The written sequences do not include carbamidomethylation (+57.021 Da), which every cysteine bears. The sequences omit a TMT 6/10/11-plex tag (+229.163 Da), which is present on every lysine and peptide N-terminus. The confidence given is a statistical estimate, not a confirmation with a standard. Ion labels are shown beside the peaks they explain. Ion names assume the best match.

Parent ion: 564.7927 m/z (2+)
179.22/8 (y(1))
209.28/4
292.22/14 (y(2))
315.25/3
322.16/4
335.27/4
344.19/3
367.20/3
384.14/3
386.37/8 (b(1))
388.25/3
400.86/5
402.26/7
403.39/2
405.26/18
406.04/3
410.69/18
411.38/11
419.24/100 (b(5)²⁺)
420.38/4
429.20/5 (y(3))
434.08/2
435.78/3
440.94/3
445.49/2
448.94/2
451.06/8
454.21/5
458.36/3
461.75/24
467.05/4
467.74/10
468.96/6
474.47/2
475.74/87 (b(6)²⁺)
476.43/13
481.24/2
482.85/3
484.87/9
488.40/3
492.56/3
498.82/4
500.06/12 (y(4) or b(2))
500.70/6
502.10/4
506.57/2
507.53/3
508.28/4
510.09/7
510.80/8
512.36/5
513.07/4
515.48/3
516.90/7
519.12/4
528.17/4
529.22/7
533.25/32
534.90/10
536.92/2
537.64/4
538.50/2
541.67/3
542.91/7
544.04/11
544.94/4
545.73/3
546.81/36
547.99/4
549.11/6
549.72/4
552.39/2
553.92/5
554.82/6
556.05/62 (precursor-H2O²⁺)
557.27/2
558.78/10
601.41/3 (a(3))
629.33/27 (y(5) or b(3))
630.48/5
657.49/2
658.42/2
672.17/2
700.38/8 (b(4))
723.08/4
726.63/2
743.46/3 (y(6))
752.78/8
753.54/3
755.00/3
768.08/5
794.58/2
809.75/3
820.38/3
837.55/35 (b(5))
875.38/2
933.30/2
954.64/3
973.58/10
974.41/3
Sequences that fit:
1) RNEAHIC, probability 90%
Mods: only the fixed ones
Formula: C43[13C]4H78N15[15N]O14S
Calculated monoisotopic mass: 1127.5709 Da
Precursor mass error: -0.0 ppm
Bond coverage: 4 of 6
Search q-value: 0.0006
Neutral mass: 1127.571 Da
Specificity: one end was not made by the enzyme
Order taken from the database: N2-A4

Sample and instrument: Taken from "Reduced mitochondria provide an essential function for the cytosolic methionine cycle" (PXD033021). The sample was sourced from Paratrimastix pyriformis. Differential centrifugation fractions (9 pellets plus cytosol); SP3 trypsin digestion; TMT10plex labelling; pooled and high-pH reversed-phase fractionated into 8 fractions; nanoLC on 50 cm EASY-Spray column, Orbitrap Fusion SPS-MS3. Enzymatic digestion was performed using trypsin. Precursors were fragmented using CID; instrument: Orbitrap Fusion. Fragment tolerance: 0.5 m/z.